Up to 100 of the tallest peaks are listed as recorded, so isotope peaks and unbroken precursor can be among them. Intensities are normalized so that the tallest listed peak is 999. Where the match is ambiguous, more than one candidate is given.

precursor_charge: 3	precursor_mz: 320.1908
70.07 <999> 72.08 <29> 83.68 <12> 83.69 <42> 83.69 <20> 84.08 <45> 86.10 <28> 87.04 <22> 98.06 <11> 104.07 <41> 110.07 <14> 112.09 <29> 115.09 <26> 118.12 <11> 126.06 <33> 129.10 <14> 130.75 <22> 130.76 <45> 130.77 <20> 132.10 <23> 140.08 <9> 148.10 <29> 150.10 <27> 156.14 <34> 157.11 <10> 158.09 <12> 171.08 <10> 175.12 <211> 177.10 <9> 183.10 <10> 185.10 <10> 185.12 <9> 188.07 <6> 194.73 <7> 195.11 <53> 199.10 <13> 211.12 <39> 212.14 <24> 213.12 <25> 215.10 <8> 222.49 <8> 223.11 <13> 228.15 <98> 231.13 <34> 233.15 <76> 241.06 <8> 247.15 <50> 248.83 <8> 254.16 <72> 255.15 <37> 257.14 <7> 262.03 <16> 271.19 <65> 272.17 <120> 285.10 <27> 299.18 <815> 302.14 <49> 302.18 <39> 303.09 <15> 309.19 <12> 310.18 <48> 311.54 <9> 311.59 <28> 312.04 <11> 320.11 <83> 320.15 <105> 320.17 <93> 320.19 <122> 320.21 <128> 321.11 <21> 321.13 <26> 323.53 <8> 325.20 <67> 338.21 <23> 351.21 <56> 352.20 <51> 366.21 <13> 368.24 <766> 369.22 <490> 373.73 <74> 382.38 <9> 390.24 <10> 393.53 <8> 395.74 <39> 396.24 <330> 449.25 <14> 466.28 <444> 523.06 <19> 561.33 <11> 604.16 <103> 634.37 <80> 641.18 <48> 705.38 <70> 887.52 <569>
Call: ARAPPPPRP (high, 99%)
Mods: none
Theoretical neutral mass: 957.5508 Da
Precursor mass error: -0.3 ppm
Intensity explained: 70%
Bonds covered: 7 of 8
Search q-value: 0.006
Source protein: Proline-rich protein 14 (PRR14, Q9BWN1)
Protein positions: 370-378
Taxon: Homo sapiens
Precursor neutral mass: 957.551 Da
Marked peaks: 272.17 -> y2; 369.22 -> y3; 185.12 -> y3^2; 466.28 -> y4; 366.21 -> y7^2; 887.52 -> y8; 228.15 -> b2; 299.18 -> b3; 150.10 -> b3^2; 396.24 -> b4; 247.15 -> b5^2; 98.06 -> y1-18; 254.16 -> y2-18; 255.15 -> y2-17; 351.21 -> y3-18; 352.20 -> y3-17; 449.25 -> y4-17; 211.12 -> b2-17; 271.19 -> a3; 368.24 -> a4; 320.19 -> p^3; 195.11 -> int. PP; 325.20 -> int. RAP; 70.07 -> imm(P); 112.09 -> imm(R-17)

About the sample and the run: Material from Homo sapiens was analysed. Sample conditions: material: ovarian tumor tissue; clinical group: high-grade serous ovarian carcinoma; extract: MHC class I immunoprecipitated peptides (W6/32). A protease was not used on the sample before the peptides were measured. Note that the instrument was Q Exactive HF.